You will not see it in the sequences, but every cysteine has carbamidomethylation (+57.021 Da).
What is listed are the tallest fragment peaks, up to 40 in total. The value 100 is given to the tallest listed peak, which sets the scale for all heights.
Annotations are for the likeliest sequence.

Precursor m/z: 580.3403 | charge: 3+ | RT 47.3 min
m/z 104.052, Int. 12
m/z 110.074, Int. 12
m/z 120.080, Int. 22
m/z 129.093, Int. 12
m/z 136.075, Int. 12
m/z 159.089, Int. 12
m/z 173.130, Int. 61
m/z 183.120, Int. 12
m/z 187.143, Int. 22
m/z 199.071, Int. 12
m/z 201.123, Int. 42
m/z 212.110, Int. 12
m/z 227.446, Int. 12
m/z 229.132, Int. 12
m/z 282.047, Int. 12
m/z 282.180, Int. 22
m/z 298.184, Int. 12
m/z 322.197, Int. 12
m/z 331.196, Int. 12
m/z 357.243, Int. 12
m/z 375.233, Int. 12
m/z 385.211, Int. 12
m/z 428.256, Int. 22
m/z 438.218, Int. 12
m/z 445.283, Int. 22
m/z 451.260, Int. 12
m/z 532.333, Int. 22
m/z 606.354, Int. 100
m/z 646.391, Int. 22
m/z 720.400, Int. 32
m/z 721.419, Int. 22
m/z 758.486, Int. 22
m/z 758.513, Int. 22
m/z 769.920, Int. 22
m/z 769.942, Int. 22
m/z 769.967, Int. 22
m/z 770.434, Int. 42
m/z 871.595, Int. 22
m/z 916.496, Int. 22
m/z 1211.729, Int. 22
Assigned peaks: 445.283 [y4], 532.333 [y5 +S], 758.486 [y7 +LI], 871.595 [y8 +L], 1211.729 [y11 +PNE], 606.354 [y11^2], 720.400 [y13^2 +DL], 769.942 [y14^2 +V], 201.123 [b2 +VT], 428.256 [y4-17], 183.120 [b2-18], 282.180 [b3-18], 173.130 [a2]
Putative IDs: {"VTVDLPNELLISAAKR": 0.90}
Precursor mass error: +0.1 ppm | Backbone bonds with an ion: 7 of 15 | Neutral mass: 1737.999 Da

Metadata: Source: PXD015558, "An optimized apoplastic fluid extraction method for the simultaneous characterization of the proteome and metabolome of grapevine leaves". Biological source: Vitis vinifera. Apoplastic fluid from vacuum-infiltrated leaves; proteins precipitated with ammonium acetate in methanol, separated by 1D gel into two fractions, in-gel trypsin digestion; nanoLC425 Eksigent coupled to a TripleTOF 6600, search against NCBI Vitis vinifera. The sample: material: leaf apoplastic fluid; extract: apoplastic proteins, methanol/ammonium acetate precipitated, in-gel trypsin digest. Digestion of the proteins employed trypsin. These spectra were measured on TripleTOF 6600.